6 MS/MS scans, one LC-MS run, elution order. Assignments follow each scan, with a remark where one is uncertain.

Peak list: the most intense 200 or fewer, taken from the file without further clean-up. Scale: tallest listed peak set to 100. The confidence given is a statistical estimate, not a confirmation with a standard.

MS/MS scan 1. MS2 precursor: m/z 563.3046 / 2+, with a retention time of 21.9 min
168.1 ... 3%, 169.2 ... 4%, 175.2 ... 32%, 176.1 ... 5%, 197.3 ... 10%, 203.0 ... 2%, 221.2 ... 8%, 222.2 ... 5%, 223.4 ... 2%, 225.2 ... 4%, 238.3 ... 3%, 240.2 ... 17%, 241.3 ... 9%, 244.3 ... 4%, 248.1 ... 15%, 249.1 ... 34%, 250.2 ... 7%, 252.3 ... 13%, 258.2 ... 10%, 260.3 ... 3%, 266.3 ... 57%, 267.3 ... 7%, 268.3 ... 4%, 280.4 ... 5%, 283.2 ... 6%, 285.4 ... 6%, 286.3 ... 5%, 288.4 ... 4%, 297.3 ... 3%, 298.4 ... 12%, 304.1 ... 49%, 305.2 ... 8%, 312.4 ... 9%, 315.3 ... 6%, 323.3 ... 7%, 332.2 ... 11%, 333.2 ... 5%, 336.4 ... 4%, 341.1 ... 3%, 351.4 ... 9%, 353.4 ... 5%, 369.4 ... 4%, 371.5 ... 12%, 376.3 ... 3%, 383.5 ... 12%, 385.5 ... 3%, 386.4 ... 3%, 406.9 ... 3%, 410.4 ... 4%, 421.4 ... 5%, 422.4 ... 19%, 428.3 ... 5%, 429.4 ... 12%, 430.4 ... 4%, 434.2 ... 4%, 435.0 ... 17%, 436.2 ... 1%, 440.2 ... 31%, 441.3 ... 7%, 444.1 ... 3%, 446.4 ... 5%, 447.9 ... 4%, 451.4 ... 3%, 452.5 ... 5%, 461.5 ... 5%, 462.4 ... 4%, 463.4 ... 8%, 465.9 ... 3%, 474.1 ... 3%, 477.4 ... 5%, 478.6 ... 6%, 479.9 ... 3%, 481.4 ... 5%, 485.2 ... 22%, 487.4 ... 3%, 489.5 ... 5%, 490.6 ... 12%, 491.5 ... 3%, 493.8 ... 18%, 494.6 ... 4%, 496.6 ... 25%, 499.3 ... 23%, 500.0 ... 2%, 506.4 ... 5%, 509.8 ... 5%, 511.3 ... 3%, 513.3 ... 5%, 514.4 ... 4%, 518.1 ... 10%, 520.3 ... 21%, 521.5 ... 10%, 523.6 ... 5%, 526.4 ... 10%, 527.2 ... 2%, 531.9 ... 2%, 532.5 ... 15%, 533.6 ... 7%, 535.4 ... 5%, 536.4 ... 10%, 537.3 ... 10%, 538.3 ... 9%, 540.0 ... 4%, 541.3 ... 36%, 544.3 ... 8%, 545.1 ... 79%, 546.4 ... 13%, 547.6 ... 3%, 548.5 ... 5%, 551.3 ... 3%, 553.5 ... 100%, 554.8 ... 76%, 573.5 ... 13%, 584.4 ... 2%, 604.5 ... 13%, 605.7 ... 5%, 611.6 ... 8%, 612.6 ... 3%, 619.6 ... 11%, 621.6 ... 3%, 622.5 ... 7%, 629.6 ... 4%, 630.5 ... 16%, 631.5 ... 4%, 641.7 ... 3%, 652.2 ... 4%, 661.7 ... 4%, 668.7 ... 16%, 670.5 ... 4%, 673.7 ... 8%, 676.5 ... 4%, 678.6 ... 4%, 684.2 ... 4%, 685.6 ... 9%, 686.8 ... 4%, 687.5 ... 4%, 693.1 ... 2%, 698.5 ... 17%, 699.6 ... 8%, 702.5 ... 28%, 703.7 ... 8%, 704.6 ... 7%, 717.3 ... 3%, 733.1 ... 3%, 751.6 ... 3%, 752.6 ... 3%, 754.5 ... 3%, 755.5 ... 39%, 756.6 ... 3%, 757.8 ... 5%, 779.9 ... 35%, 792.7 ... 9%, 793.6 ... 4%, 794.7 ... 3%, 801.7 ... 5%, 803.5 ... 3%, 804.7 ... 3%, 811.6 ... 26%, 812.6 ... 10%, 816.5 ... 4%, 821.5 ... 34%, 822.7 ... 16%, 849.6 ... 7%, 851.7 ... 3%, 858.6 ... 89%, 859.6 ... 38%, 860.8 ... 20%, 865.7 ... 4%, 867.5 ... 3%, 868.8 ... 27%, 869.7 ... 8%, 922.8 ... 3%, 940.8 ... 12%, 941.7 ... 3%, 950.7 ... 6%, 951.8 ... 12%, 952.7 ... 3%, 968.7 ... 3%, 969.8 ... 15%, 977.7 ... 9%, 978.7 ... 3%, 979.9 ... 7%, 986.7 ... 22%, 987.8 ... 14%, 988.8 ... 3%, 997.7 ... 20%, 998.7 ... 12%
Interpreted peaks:
m/z 175.2: y1
m/z 440.2: y3
m/z 553.5: y4
m/z 755.5: y6
m/z 435.0: y7 2+
m/z 997.7: y8
m/z 258.2: b2
m/z 573.5: b5
m/z 240.2: b2-H2O
m/z 353.4: b3-H2O
m/z 756.6: y6 isotope
m/z 998.7: y8 isotope
Interpretation: KELSDIAH(cam)R
Assignment confidence: moderate

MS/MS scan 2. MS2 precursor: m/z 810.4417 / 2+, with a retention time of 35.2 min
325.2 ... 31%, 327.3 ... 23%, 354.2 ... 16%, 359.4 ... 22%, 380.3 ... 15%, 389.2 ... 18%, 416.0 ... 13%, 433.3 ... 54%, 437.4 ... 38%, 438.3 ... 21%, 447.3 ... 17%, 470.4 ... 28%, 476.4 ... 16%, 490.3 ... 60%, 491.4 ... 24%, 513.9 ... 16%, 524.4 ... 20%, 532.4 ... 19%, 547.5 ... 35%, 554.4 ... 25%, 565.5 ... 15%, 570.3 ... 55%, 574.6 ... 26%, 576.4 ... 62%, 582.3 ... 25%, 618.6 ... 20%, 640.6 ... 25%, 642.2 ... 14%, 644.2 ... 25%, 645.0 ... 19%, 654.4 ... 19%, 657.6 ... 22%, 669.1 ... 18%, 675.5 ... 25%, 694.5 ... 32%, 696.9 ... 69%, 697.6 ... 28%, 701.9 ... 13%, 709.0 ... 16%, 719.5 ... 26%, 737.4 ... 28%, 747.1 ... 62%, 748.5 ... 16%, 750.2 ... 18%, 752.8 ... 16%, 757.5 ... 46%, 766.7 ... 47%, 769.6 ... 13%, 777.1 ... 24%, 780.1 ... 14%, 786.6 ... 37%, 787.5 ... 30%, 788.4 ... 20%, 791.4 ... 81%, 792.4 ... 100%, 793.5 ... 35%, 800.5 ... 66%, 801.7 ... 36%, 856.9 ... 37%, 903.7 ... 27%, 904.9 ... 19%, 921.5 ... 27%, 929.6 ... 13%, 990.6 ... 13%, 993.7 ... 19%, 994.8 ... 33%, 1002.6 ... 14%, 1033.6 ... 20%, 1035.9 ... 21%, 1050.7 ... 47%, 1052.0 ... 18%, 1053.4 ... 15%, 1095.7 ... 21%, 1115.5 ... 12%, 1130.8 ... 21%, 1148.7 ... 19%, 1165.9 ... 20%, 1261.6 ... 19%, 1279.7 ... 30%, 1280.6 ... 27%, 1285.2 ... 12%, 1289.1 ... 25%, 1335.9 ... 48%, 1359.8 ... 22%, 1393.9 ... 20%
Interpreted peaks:
m/z 433.3: y4
m/z 490.3: y5
m/z 903.7: y8
m/z 1050.7: y9
m/z 1279.7: y11
m/z 640.6: y11 2+
m/z 696.9: y12 2+
m/z 570.3: b5
m/z 1002.6: b8
m/z 437.4: b4-H2O
m/z 491.4: y5 isotope
m/z 904.9: y8 isotope
m/z 1280.6: y11 isotope
Interpretation: KVINDFVE(cam)KGTQGK
Assignment confidence: weak
Other candidates: KVINDFVEK(cam)GTQGK [very weak]

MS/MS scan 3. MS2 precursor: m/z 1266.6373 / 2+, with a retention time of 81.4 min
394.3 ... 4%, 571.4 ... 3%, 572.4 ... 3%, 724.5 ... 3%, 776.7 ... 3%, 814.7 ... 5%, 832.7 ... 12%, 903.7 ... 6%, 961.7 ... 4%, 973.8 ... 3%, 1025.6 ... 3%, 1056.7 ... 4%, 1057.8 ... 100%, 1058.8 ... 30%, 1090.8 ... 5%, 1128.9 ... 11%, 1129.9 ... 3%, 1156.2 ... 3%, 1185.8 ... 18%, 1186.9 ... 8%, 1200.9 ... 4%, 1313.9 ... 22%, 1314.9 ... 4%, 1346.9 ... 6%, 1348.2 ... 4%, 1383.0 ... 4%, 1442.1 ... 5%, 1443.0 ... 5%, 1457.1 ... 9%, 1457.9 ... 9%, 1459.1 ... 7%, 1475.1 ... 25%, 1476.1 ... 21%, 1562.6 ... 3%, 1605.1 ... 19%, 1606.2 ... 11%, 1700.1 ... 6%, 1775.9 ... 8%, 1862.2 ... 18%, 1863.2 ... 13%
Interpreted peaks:
m/z 832.7: y9
m/z 903.7: y10
m/z 1057.8: y12
m/z 1128.9: y13
m/z 1185.8: y14
m/z 1313.9: y16
m/z 1442.1: y17
m/z 1605.1: y18
m/z 1862.2: y21
m/z 1090.8: b10
m/z 1346.9: b13
m/z 1475.1: b15
m/z 1700.1: b18
m/z 1200.9: b11-H2O
m/z 1457.1: b15-H2O
m/z 1058.8: y12 isotope
m/z 1129.9: y13 isotope
m/z 1186.9: y14 isotope
m/z 1314.9: y16 isotope
m/z 1443.0: y17 isotope
m/z 1457.9: b15-H2O isotope
m/z 1476.1: b15 isotope
m/z 1606.2: y18 isotope
m/z 1863.2: y21 isotope
Interpretation: VC(cam)SPIISGLYQGAGAPGAGGFGAQAPK selected as M+1
Assignment confidence: moderate
Other candidates: VC(cam)SPIISGLYQGAGAPGAGGFGAQ(deam)APK [very weak]

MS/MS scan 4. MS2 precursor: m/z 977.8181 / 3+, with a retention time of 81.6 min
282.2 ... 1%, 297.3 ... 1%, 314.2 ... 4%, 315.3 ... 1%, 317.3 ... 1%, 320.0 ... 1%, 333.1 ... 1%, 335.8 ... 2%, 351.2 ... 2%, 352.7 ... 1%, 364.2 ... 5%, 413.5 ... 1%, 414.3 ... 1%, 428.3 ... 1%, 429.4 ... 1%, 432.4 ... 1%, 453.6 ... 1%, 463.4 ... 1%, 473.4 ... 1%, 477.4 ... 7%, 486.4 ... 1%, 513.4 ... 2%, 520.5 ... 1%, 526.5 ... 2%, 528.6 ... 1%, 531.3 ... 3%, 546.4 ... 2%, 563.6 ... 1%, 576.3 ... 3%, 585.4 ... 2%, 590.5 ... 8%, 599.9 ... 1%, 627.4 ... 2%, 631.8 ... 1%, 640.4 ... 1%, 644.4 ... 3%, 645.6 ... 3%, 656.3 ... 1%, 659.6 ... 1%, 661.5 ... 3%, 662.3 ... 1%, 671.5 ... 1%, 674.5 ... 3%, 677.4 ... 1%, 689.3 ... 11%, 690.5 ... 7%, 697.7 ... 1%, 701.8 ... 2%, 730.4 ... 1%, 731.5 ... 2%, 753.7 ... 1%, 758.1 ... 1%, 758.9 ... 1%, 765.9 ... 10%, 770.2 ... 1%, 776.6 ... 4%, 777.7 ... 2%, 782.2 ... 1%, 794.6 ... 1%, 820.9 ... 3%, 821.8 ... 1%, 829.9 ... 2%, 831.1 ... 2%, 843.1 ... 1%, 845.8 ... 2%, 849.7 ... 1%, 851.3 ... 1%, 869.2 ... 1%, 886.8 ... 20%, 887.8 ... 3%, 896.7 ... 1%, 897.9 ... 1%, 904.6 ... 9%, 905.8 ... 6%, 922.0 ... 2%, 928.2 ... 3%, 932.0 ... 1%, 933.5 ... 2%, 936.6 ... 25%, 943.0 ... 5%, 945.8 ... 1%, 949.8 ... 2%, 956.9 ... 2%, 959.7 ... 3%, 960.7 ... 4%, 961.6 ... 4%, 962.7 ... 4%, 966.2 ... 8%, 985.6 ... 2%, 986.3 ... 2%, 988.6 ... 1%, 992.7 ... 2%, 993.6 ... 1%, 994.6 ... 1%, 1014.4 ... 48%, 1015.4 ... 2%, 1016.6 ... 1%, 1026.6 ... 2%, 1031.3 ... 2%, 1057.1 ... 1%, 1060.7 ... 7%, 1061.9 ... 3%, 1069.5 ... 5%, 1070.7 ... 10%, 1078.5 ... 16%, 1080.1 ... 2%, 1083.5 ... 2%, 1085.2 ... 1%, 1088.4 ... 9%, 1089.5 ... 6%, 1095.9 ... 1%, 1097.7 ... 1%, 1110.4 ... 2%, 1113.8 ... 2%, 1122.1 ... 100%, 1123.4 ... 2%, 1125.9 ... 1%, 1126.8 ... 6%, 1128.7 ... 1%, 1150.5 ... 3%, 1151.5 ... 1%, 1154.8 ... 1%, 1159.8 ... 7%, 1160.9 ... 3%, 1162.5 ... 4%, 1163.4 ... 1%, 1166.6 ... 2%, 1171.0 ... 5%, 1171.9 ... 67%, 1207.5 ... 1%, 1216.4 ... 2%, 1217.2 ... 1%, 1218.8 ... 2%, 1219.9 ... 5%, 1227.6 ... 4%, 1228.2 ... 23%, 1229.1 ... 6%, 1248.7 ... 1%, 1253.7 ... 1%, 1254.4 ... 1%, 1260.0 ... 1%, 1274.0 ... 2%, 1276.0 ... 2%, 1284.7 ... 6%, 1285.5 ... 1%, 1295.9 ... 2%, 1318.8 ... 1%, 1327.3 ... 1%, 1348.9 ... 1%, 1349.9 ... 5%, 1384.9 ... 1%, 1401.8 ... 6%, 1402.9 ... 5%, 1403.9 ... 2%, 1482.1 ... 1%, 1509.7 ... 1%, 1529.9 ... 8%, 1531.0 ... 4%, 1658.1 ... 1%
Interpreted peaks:
m/z 1529.9: y12
m/z 886.8: y14 2+
m/z 936.6: y15 2+
m/z 1014.4: y17 2+
m/z 1078.5: y18 2+
m/z 1122.1: y19 2+
m/z 1171.9: y20 2+
m/z 1228.2: y21 2+
m/z 1284.7: y22 2+
m/z 364.2: b3
m/z 477.4: b4
m/z 590.5: b5
m/z 689.3: b6
m/z 776.6: b7
m/z 904.6: b8
m/z 961.6: b9
m/z 1060.7: b10
m/z 1159.8: b11
m/z 661.5: a6
m/z 777.7: b7 isotope
m/z 1061.9: b10 isotope
m/z 1160.9: b11 isotope
m/z 1531.0: y12 isotope
Interpretation: YAELLVSQGVVNQ(deam)PEYEEEISKYDK
Assignment confidence: very weak
Other candidates: YAELLVSQGVVN(deam)QPEYEEEISKYDK [very weak]

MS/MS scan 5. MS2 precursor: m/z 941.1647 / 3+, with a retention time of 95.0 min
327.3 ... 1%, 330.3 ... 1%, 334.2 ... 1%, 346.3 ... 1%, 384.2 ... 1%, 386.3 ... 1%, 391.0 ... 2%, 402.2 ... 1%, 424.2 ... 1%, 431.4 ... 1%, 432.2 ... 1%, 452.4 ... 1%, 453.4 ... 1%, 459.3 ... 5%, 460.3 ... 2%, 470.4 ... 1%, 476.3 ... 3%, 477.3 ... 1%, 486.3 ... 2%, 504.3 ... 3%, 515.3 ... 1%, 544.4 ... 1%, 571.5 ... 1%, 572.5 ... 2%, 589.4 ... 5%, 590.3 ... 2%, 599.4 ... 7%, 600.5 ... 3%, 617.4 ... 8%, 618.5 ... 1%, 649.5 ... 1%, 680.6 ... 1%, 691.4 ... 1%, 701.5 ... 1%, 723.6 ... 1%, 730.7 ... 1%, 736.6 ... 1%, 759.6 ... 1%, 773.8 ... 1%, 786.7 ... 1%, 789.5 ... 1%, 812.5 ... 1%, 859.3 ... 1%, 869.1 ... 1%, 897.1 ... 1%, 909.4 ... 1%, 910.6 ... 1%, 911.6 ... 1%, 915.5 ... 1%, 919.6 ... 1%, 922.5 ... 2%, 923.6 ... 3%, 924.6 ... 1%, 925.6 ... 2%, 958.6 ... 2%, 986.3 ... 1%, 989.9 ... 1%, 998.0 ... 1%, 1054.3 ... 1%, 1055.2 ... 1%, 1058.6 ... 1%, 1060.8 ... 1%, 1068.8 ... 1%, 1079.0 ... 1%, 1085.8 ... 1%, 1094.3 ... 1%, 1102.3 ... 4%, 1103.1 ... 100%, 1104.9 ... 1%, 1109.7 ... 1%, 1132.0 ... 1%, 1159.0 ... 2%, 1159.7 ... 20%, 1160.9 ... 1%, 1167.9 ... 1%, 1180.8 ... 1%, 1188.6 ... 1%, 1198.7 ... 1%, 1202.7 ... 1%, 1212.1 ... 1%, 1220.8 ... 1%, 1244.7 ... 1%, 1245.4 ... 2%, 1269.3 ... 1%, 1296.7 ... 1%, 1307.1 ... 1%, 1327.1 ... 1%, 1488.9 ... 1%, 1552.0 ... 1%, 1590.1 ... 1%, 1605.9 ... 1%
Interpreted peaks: nothing assigned
Interpretation: not identified

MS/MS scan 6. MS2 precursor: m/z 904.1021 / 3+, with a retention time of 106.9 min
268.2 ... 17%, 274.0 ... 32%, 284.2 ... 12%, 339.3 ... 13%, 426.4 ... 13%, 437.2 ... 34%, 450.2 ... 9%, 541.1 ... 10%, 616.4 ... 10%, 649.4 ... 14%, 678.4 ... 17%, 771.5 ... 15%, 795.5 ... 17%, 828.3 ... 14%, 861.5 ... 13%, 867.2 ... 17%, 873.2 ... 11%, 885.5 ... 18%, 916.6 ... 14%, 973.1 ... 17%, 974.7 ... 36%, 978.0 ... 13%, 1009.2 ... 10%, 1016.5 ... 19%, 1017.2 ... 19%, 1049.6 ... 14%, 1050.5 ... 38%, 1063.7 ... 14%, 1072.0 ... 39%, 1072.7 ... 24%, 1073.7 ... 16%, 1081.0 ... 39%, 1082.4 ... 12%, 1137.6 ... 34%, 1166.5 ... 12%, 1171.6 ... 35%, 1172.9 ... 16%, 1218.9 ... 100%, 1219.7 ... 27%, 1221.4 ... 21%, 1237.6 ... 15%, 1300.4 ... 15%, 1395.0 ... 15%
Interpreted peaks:
m/z 616.4: y5
m/z 916.6: y15 2+
m/z 973.1: y16 2+
m/z 1016.5: y17 2+
m/z 1081.0: y18 2+
m/z 1218.9: y20 2+
m/z 274.0: b2
m/z 437.2: b3
m/z 1237.6: b10
m/z 861.5: b7-NH3
Interpretation: SWYIQSLMDLVEFHEKSPEDQK selected as M+1
Assignment confidence: strong
From protein: [Pyruvate dehydrogenase (acetyl-transferring)] kinase isozyme 4, mitochondrial (Pdk4, O70571); Residues the ladder does not order: S1-W2, M8-L10, V11-S17, P18-K22

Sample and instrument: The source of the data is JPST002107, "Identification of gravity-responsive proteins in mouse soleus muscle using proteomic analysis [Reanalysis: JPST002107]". Taxon: Mus musculus. The digesting enzyme was trypsin. Fragmentation: CID; instrument: LTQ Orbitrap Elite. The fragment scans are low resolution (about ±0.5 m/z).